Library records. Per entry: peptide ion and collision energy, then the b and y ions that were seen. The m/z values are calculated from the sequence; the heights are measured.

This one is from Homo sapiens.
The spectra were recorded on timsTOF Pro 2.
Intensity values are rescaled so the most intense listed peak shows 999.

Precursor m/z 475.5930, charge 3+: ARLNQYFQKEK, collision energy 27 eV
m/z=228.140, y=436, ion=b_4^2 | m/z=340.192, y=626, ion=y_5^2 | m/z=341.230, y=386, ion=b_3 | m/z=404.250, y=702, ion=y_3 | m/z=421.724, y=847, ion=y_6^2 | m/z=455.272, y=563, ion=b_4 | m/z=532.309, y=721, ion=y_4 | m/z=583.331, y=999, ion=b_5 |
m/z=599.317, y=538, ion=y_9^2 | m/z=639.833, y=607, ion=b_10^2 | m/z=679.377, y=519, ion=y_5 | m/z=746.394, y=474, ion=b_6 | m/z=842.441, y=474, ion=y_6 | m/z=893.463, y=563, ion=b_7 | m/z=1021.521, y=443, ion=b_8

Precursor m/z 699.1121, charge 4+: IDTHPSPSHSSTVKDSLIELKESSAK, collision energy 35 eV
m/z=467.225, y=622, ion=b_4 | m/z=521.257, y=396, ion=y_5 | m/z=564.278, y=603, ion=b_5 | m/z=573.762, y=999, ion=b_11^2 | m/z=649.352, y=707, ion=y_6 | m/z=651.310, y=594, ion=b_6 | m/z=724.404, y=801, ion=y_13^2 | m/z=773.938, y=716, ion=y_14^2 |
m/z=795.381, y=914, ion=b_15^2 | m/z=891.478, y=424, ion=y_8 | m/z=911.494, y=773, ion=y_17^2 | m/z=1004.562, y=85, ion=y_9 | m/z=1117.646, y=443, ion=y_10

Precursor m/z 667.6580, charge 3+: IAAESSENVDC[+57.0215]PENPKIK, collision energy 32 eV
m/z=256.166, y=88, ion=b_3 | m/z=388.292, y=500, ion=y_3 | m/z=485.345, y=570, ion=y_4 | m/z=493.260, y=833, ion=y_8^2 | m/z=550.774, y=789, ion=y_9^2 | m/z=559.272, y=894, ion=b_6 | m/z=688.315, y=438, ion=b_7 | m/z=721.851, y=780, ion=y_12^2 |
m/z=765.367, y=648, ion=y_13^2 | m/z=808.883, y=789, ion=y_14^2 | m/z=825.483, y=683, ion=y_7 | m/z=871.388, y=885, ion=b_16^2 | m/z=873.404, y=727, ion=y_15^2 | m/z=901.426, y=727, ion=b_9 | m/z=908.923, y=999, ion=y_16^2 | m/z=944.441, y=762, ion=y_17^2 |
m/z=985.514, y=938, ion=y_8 | m/z=1100.541, y=377, ion=y_9 | m/z=1199.609, y=368, ion=y_10

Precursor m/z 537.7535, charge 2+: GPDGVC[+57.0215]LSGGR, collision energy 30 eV
m/z=232.140, y=246, ion=y_2 | m/z=270.108, y=219, ion=b_3 | m/z=289.162, y=152, ion=y_3 | m/z=327.130, y=184, ion=b_4 | m/z=376.194, y=378, ion=y_4 | m/z=426.198, y=234, ion=b_5 | m/z=489.278, y=176, ion=y_5 | m/z=586.229, y=162, ion=b_6 |
m/z=649.309, y=999, ion=y_6 | m/z=699.313, y=119, ion=b_7 | m/z=748.377, y=179, ion=y_7 | m/z=786.345, y=82, ion=b_8 | m/z=805.398, y=144, ion=y_8 | m/z=920.425, y=487, ion=y_9

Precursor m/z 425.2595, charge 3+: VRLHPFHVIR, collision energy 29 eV
m/z=253.664, y=47, ion=b_4^2 | m/z=256.177, y=178, ion=b_2 | m/z=262.669, y=224, ion=y_4^2 | m/z=288.203, y=158, ion=y_2 | m/z=302.190, y=123, ion=b_5^2 | m/z=336.203, y=117, ion=y_5^2 | m/z=369.261, y=139, ion=b_3 | m/z=384.729, y=142, ion=y_6^2 |
m/z=387.271, y=242, ion=y_3 | m/z=493.788, y=160, ion=b_8^2 | m/z=506.320, y=999, ion=b_4 | m/z=524.330, y=677, ion=y_4 | m/z=603.373, y=57, ion=b_5 | m/z=671.399, y=492, ion=y_5 | m/z=750.441, y=144, ion=b_6 | m/z=768.452, y=215, ion=y_6 |
m/z=905.510, y=131, ion=y_7

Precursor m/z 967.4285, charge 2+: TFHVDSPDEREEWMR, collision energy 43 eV
m/z=485.251, y=928, ion=b_4 | m/z=600.278, y=975, ion=b_5 | m/z=899.389, y=999, ion=b_8 | m/z=906.425, y=642, ion=y_6 | m/z=1334.579, y=226, ion=y_10 | m/z=1442.618, y=500, ion=b_12

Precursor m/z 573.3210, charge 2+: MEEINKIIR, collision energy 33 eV
m/z=261.090, y=693, ion=b_2 | m/z=288.203, y=702, ion=y_2 | m/z=390.133, y=531, ion=b_3 | m/z=401.287, y=963, ion=y_3 | m/z=503.217, y=180, ion=b_4 | m/z=529.382, y=684, ion=y_4 | m/z=617.260, y=495, ion=b_5 | m/z=643.425, y=999, ion=y_5 |
m/z=745.355, y=603, ion=b_6 | m/z=756.509, y=693, ion=y_6 | m/z=858.439, y=558, ion=b_7 | m/z=885.552, y=729, ion=y_7 | m/z=1014.594, y=585, ion=y_8

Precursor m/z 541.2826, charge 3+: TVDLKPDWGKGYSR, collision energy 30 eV
m/z=201.123, y=241, ion=b_2 | m/z=305.669, y=299, ion=y_5^2 | m/z=316.150, y=999, ion=b_3 | m/z=425.214, y=415, ion=y_3 | m/z=478.248, y=192, ion=b_8^2 | m/z=482.236, y=664, ion=y_4 | m/z=533.259, y=682, ion=y_9^2 | m/z=597.307, y=678, ion=y_10^2 |
m/z=610.331, y=112, ion=y_5 | m/z=653.849, y=495, ion=y_11^2 | m/z=654.382, y=40, ion=b_6 | m/z=667.352, y=410, ion=y_6 | m/z=711.362, y=928, ion=y_12^2 | m/z=724.364, y=419, ion=b_13^2 | m/z=760.896, y=303, ion=y_13^2 | m/z=769.409, y=285, ion=b_7 |
m/z=853.432, y=272, ion=y_7 | m/z=955.488, y=410, ion=b_8 | m/z=968.458, y=196, ion=y_8 | m/z=1012.510, y=98, ion=b_9 | m/z=1065.511, y=455, ion=y_9 | m/z=1193.606, y=205, ion=y_10 | m/z=1306.690, y=40, ion=y_11

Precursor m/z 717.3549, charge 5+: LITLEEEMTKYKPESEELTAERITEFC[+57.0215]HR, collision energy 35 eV
m/z=227.175, y=476, ion=b_2 | m/z=236.608, y=628, ion=y_3^2 | m/z=312.178, y=576, ion=y_2 | m/z=328.223, y=569, ion=b_3 | m/z=441.307, y=337, ion=b_4 | m/z=472.209, y=397, ion=y_3 | m/z=559.780, y=893, ion=y_8^2 | m/z=570.350, y=73, ion=b_5 |
m/z=619.277, y=251, ion=y_4 | m/z=659.820, y=562, ion=y_10^2 | m/z=676.344, y=622, ion=b_11^2 | m/z=710.344, y=721, ion=y_11^2 | m/z=748.320, y=132, ion=y_5 | m/z=766.886, y=596, ion=y_12^2 | m/z=828.435, y=516, ion=b_7 | m/z=831.407, y=999, ion=y_13^2 |
m/z=849.367, y=304, ion=y_6 | m/z=853.440, y=886, ion=b_14^2 | m/z=895.928, y=384, ion=y_14^2 | m/z=939.444, y=443, ion=y_15^2 | m/z=959.475, y=390, ion=b_8 | m/z=961.477, y=668, ion=b_16^2 | m/z=962.451, y=741, ion=y_7 | m/z=1003.965, y=596, ion=y_16^2 |
m/z=1025.998, y=437, ion=b_17^2 | m/z=1052.492, y=953, ion=y_17^2 | m/z=1116.539, y=351, ion=y_18^2 | m/z=1118.552, y=245, ion=y_8 | m/z=1198.071, y=384, ion=y_19^2 | m/z=1312.642, y=490, ion=y_21^2 | m/z=1442.684, y=721, ion=y_23^2 | m/z=1532.764, y=119, ion=y_12

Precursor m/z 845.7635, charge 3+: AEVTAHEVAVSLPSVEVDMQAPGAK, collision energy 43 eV
m/z=443.261, y=419, ion=y_5 | m/z=454.727, y=852, ion=b_9^2 | m/z=504.261, y=580, ion=b_10^2 | m/z=547.777, y=475, ion=b_11^2 | m/z=604.320, y=475, ion=b_12^2 | m/z=609.299, y=552, ion=b_6 | m/z=664.829, y=566, ion=y_13^2 | m/z=738.342, y=629, ion=b_7 |
m/z=810.417, y=999, ion=b_16^2 | m/z=817.387, y=300, ion=y_8 | m/z=837.410, y=342, ion=b_8 | m/z=908.447, y=531, ion=b_9 | m/z=916.456, y=342, ion=y_9 | m/z=917.465, y=300, ion=b_18^2 | m/z=1007.516, y=447, ion=b_10 | m/z=1045.498, y=321, ion=y_10 |
m/z=1094.548, y=342, ion=b_11 | m/z=1144.567, y=77, ion=y_11 | m/z=1207.632, y=552, ion=b_12 | m/z=1231.599, y=489, ion=y_12 | m/z=1232.623, y=230, ion=y_24^2 | m/z=1328.651, y=280, ion=y_13 | m/z=1391.717, y=272, ion=b_14

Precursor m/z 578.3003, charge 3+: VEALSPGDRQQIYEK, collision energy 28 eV
m/z=300.155, y=813, ion=b_3 | m/z=439.219, y=166, ion=y_3 | m/z=591.299, y=673, ion=b_11^2 | m/z=597.324, y=236, ion=b_6 | m/z=617.315, y=989, ion=y_10^2 | m/z=660.831, y=999, ion=y_11^2 | m/z=717.373, y=763, ion=y_12^2 | m/z=752.891, y=828, ion=y_13^2 |
m/z=808.420, y=371, ion=y_6 | m/z=817.413, y=432, ion=y_14^2 | m/z=964.521, y=201, ion=y_7 | m/z=1320.654, y=356, ion=y_11